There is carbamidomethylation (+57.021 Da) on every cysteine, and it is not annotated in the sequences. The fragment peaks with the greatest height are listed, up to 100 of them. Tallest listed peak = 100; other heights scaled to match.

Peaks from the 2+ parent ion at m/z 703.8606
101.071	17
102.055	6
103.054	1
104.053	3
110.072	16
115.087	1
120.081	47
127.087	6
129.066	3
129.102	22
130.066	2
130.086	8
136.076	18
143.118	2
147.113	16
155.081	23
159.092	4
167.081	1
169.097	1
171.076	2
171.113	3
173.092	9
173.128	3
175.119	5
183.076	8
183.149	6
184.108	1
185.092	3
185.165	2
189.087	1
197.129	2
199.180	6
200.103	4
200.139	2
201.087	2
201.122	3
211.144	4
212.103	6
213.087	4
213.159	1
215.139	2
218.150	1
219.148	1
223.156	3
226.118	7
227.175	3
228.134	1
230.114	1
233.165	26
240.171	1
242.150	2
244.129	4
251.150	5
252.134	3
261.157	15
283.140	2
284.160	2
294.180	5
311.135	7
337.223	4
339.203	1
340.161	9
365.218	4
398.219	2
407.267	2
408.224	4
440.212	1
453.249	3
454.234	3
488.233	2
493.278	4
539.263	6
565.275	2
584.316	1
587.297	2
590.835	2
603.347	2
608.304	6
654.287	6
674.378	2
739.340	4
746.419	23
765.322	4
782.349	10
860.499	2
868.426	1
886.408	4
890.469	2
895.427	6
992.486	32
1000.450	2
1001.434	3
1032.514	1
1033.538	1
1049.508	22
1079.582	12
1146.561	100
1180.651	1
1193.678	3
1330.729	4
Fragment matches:
| m/z | ion |
|---|---|
| 147.113 | y1+ +K |
| 408.224 | y3+ +FN |
| 539.263 | y4+ +M |
| 654.287 | y5+ +D |
| 782.349 | y6+ +Q |
| 895.427 | y7+ +L |
| 992.486 | y8+ +P |
| 1049.508 | y9+ +G |
| 261.157 | b2+ +FL |
| 1146.561 | b10+ |
| 129.102 | y1-H2O+ |
| 130.086 | y1-NH3+ |
| 244.129 | y2-NH3+ |
| 765.322 | y6-NH3+ |
| 488.233 | y8-NH3++ |
| 565.275 | y10-NH3++ |
| 233.165 | a2+ |
| 127.087 | PG-CO internal |
| 155.081 | PG internal |
| 183.149 | LP-CO internal |
| 211.144 | LP internal |
| 242.150 | LQ internal |
| 252.134 | PGP internal |
| 339.203 | PLQ internal |
| 365.218 | LPGP internal |
| 493.278 | PGPLQ internal |
| 608.304 | PGPLQD internal |
| 101.071 | immonium Q |
| 104.053 | immonium M |
| 120.081 | immonium F |
Suggested sequence: FLPGPLQDMFNK
Probability: 0.99
Theoretical neutral mass: 1405.7064 Da
Error: +0.2 ppm
Explained intensity: 61%
Bond coverage: 10 of 11
Protein match: Complexin-1 (cplx1, A0A8M2BKM7)
Residues: 122-133
Measured neutral mass: 1405.707 Da

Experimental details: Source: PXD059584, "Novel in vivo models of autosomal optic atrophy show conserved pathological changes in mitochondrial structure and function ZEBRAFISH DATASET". Sample: Danio rerio. Sample conditions: material: larval heads. Protein cleavage by trypsin. Recorded on Q Exactive. Fragments with a clear isotope pattern were recalculated as singly charged ions.